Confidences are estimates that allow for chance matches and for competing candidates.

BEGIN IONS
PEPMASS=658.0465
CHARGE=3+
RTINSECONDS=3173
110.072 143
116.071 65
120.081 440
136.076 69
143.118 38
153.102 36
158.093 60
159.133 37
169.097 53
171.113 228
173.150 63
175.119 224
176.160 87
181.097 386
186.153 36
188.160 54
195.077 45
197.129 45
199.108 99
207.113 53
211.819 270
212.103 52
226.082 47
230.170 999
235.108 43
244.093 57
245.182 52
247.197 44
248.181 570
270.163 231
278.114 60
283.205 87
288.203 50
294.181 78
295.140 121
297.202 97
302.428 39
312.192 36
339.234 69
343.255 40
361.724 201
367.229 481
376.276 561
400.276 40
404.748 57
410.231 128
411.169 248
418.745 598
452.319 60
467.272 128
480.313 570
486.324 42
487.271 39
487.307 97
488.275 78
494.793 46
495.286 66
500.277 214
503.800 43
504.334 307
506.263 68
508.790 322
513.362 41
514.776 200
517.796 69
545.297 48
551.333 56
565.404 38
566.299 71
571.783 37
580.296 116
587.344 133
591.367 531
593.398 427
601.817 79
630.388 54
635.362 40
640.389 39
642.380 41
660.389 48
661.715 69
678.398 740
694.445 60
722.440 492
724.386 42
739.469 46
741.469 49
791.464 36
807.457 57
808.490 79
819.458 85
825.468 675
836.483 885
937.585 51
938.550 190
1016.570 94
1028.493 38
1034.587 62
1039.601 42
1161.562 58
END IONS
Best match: [TMT6plex]-HLLENPTLFSSQK[TMT6plex]
Match probability: 0.99
Modified residues: a TMT 6/10/11-plex tag on the N-terminus and a TMT 6/10/11-plex tag on K13
Theoretical neutral mass: 1971.1195 Da
Precursor error: -0.9 ppm
Explained intensity: 70%
Bonds covered: 12 of 12
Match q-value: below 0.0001
Species: Synechococcus elongatus
Precursor neutral mass: 1971.118 Da
Order not shown by the fragments: none
Labelled peaks: 230.170 (intact tag); 836.483 (b5); 678.398 (y4); 825.468 (y5); 418.745 (b5++); 480.313 (b2); 376.276 (y1); 591.367 (y3); 722.440 (b4); 367.229 (b1); 120.081 (imm F); 593.398 (b3); 181.097 (internal-PT-H2O); 508.790 (b7-H2O++); 504.334 (y2); 171.113 (internal-PT-CO); 361.724 (b4++); 938.550 (y6); 110.072 (imm H); 467.272 (b6++); 410.231 (b5-NH3++); 199.108 (internal-PT); 487.307 (y2-NH3); 297.202 (b3++); 1016.570 (b7-H2O); 819.458 (b5-NH3); 808.490 (a5); 294.181 (internal-PTL-H2O); 339.234 (a1); 517.796 (b7++); 1034.587 (b7); 452.319 (a2); 694.445 (a4); 244.093 (internal-EN); 807.457 (y5-H2O); 207.113 (internal-FS-CO); 212.103 (internal-NP); 660.389 (y4-H2O); 226.082 (internal-EN-H2O); 235.108 (internal-FS); 486.324 (y2-H2O); 1039.601 (y7); 565.404 (a3); 312.192 (internal-PTL)

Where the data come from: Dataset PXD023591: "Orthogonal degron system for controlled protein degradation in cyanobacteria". Sample species: Synechococcus elongatus PCC 7942 = FACHB-805. Sample details: strain: PCC 7942; method: TMT labelling, nanoLC-MS/MS Q Exactive HF-X, HCD DDA; mixed conditions: uninduced, 2 h induced, 4 h induced degron system (3 replicates each). The protease used was trypsin.